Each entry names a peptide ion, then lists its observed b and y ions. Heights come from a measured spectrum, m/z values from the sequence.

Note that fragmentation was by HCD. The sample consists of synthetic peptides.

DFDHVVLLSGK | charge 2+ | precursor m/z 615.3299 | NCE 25
147.1128 18 y1+
204.1343 39 y2+
263.1026 17 b2+
291.1663 78 y3+
378.1296 10 b3+
404.2504 34 y4+
426.7687 100 y8++
484.2822 82 y9++
513.7664 1 b9++
515.1885 57 b4+
517.3344 40 y5+
557.8164 80 y10++
614.2569 69 b5+
616.4028 95 y6+
713.3253 47 b6+
715.4713 70 y7+
826.4094 52 b7+
852.5302 29 y8+
939.4935 41 b8+
967.5571 33 y9+
1026.5255 13 b9+
1083.5470 5 b10+

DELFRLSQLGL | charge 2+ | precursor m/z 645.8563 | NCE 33
132.1019 41 y1+
189.1234 80 y2+
245.0768 86 b2+
302.2074 22 y3+
331.1689 1 b5++
358.1609 18 b3+
387.7109 1 b6++
430.2660 3 y4+
431.2269 3 b7++
467.2794 2 y8++
495.2562 4 b8++
505.2293 1 b4+
517.2980 1 y5+
551.7982 3 b9++
580.3090 1 b10++
661.3304 24 b5+
774.4145 13 b6+
786.4832 18 y7+
861.4465 23 b7+
933.5516 36 y8+
989.5051 100 b8+
1046.6357 20 y9+
1102.5891 29 b9+
1159.6106 22 b10+

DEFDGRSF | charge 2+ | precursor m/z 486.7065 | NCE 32
166.0863 19 y1+
245.0768 45 b2+
253.1183 7 y2+
364.6718 4 y6++
409.2194 1 y3+
466.2408 66 y4+
581.2678 90 y5+
728.3362 100 y6+

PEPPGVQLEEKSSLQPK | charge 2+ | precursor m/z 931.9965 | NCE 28
147.1128 1 y1+
227.1026 3 b2+
244.1656 5 y2+
324.1554 1 b3+
372.2242 1 y3+
421.2082 1 b4+
478.2296 1 b5+
485.3082 1 y4+
577.2980 1 b6+
659.3723 1 y6+
705.3566 1 b7+
721.8961 1 y13++
770.4225 2 y14++
787.4672 1 y7+
818.9489 100 y15++
883.4702 1 y16++
916.5098 1 y8+
947.4833 1 b9+
1045.5524 1 y9+
1076.5259 1 b10+
1158.6365 1 y10+
1204.6208 1 b11+
1286.6951 1 y11+
1291.6528 1 b12+
1442.7849 1 y13+
1491.7689 1 b14+
1539.8376 1 y14+
1619.8275 1 b15+

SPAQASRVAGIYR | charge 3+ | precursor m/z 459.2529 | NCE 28
175.1190 3 y1+
185.0921 15 b2+
256.1292 6 b3+
338.1823 1 y2+
349.6826 3 b7++
384.1878 3 b4+
399.2169 2 b8++
417.7509 1 y7++
434.7354 3 b9++
455.2249 1 b5+
461.2669 11 y8++
463.2462 1 b10++
496.7854 38 y9++
508.2878 6 y4+
560.8147 52 y10++
579.3250 4 y5+
596.3333 100 y11++
601.3198 2 b12++
644.8597 12 y12++
678.3933 1 y6+

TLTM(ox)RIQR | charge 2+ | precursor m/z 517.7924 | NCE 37
175.1190 100 y1+
215.1390 61 b2+
286.6850 10 y4++
303.1775 14 y2+
316.1867 10 b3+
360.2027 1 y5++
410.7265 5 y6++
416.2616 27 y3+
572.3627 3 y4+
619.3232 2 b5+
860.4658 8 b7+

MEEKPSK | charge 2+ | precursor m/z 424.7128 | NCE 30
147.1128 100 y1+
261.0904 28 b2+
331.1976 96 y3+
459.2926 28 y4+
588.3351 41 y5+
717.3777 82 y6+

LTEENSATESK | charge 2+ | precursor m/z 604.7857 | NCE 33
147.1128 4 y1+
215.1390 43 b2+
234.1448 16 y2+
344.1816 3 b3+
363.1874 8 y3+
368.6772 1 y7++
464.2351 18 y4+
473.2242 3 b4+
497.7198 4 y9++
535.2722 15 y5+
548.2437 14 y10++
587.2672 4 b5+
622.3043 23 y6+
674.2991 1 b6+
736.3472 37 y7+
745.3363 1 b7+
865.3898 52 y8+
994.4324 100 y9+
1062.4586 1 b10+
1095.4800 43 y10+

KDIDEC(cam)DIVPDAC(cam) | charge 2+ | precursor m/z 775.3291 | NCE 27
179.0485 17 y1+
244.1292 1 b2+
250.0856 17 y2+
357.2133 2 b3+
365.1125 3 y3+
438.6738 1 b7++
462.1653 100 y4+
472.2402 2 b4+
495.2159 1 b8++
544.7501 1 b9++
561.2337 9 y5+
601.2828 2 b5+
686.3085 1 b12++
761.3134 2 b6+
876.3404 5 b7+
989.4244 16 b8+
1088.4928 68 b9+
1185.5457 1 b10+
1300.5725 3 b11+
1371.6096 4 b12+

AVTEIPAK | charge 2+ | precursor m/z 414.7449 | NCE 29
147.1128 11 y1+
171.1128 22 b2+
218.1499 6 y2+
272.1605 2 b3+
315.2027 100 y3+
329.6921 1 y6++
401.2031 1 b4+
428.2867 22 y4+
557.3293 8 y5+
658.3770 56 y6+
757.4454 2 y7+

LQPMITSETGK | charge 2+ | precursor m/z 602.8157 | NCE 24
147.1128 1 y1+
204.1343 1 y2+
242.1499 51 b2+
305.1819 1 y3+
339.2027 1 b3+
433.7180 1 y8++
470.2432 1 b4+
482.2444 66 y9++
521.2566 1 y5+
546.2737 1 y10++
583.3272 1 b5+
622.3043 4 y6+
735.3883 5 y7+
866.4288 2 y8+
963.4816 100 y9+

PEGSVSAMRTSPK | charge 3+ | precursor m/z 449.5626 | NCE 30
147.1128 21 y1+
227.1026 33 b2+
244.1656 38 y2+
284.1241 6 b3+
331.1976 4 y3+
371.1561 7 b4+
395.7156 4 y7++
432.2453 3 y4+
439.2317 23 y8++
458.2213 4 b9++
470.2245 5 b5+
488.7658 13 y9++
508.7451 3 b10++
532.2819 14 y10++
552.2611 14 b11++
560.7926 100 y11++
588.3464 7 y5+
600.7875 3 b12++
625.3139 91 y12++
719.3868 13 y6+
790.4240 24 y7+
877.4560 67 y8+
976.5244 7 y9+
1063.5564 3 y10+
1120.5779 3 y11+

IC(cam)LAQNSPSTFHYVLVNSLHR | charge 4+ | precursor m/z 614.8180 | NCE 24
175.1190 3 y1+
256.6506 1 y4++
274.1220 34 b2+
312.1779 3 y2+
313.1908 3 y8+++
313.6721 4 y5++
387.2061 11 b3+
425.2619 3 y3+
458.2432 7 b4+
512.2939 3 y4+
557.2985 26 y14+++
586.3018 15 b5+
586.3091 15 y15+++
624.3235 3 y16+++
626.3369 9 y5+
667.0096 9 y17+++
690.6887 11 y18+++
692.8779 2 y11++
700.3447 11 b6+
725.4053 6 y6+
728.3834 22 y19+++
743.4017 4 y12++
781.7269 9 y20+++
786.9177 9 y13++
809.8878 2 b14++
835.4441 100 y14++
838.4894 3 y7+
866.4298 5 b15++
878.9601 11 y15++
935.9816 19 y16++
1000.0109 3 y17++
1035.5294 2 y18++
1100.6211 2 y9+